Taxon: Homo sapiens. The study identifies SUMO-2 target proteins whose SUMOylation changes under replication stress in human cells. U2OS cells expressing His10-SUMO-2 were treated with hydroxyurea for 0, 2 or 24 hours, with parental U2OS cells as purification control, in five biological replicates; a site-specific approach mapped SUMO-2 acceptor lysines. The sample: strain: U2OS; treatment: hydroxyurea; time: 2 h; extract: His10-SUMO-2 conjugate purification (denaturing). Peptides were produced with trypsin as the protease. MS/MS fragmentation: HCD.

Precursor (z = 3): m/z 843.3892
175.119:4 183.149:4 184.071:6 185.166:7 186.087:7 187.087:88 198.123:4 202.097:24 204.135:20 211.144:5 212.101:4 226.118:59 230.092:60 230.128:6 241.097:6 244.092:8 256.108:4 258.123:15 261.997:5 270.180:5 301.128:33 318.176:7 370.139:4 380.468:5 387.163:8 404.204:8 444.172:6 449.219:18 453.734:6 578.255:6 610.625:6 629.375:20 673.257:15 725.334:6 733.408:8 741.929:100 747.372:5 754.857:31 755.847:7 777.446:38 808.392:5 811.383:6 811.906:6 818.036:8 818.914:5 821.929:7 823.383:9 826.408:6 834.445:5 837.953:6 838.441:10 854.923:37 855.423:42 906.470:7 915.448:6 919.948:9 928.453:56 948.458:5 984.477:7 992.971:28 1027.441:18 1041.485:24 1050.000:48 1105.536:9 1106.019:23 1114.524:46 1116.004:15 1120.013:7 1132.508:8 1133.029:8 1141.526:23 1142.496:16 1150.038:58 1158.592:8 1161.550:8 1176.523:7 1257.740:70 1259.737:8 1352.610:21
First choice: [Carbamyl]-WAENEFSLRPIDSNTFEMNGK
Confidence: 0.99
Modified residues: carbamylation on the N-terminus
Calculated mass: 2527.1438 Da
Cleavages seen: 15 of 20
Protein: Transcription factor ETV6 (ETV6, P41212)
Protein positions: 72-92
Organism: Homo sapiens
Neutral mass: 2527.146 Da
Order taken from the database: S7-L8, P10-I11, S13-T15, G20-K21
Fragment assignments:
- int. PI-CO, 183.149
- a1, 202.097
- y2, 204.135
- int. PI, 211.144
- b1, 230.092
- int. EN, 244.092
- b2, 301.128
- y3, 318.176
- int. AENE, 444.172
- y4, 449.219
- y5, 578.255
- b5, 673.257
- y6, 725.334
- y13++, 754.857
- y15++, 854.923
- y15++ M+1, 855.423
- y16-NH3++, 919.948
- y16++, 928.453
- y17-NH3++, 984.477
- y17++, 992.971
- y9, 1027.441
- y18-NH3++, 1041.485
- y18++, 1050.000
- y19-NH3++, 1106.019
- y19++, 1114.524
- y20-NH3++, 1141.526
- y10, 1142.496
- y20++, 1150.038
- b9, 1176.523
- y12, 1352.610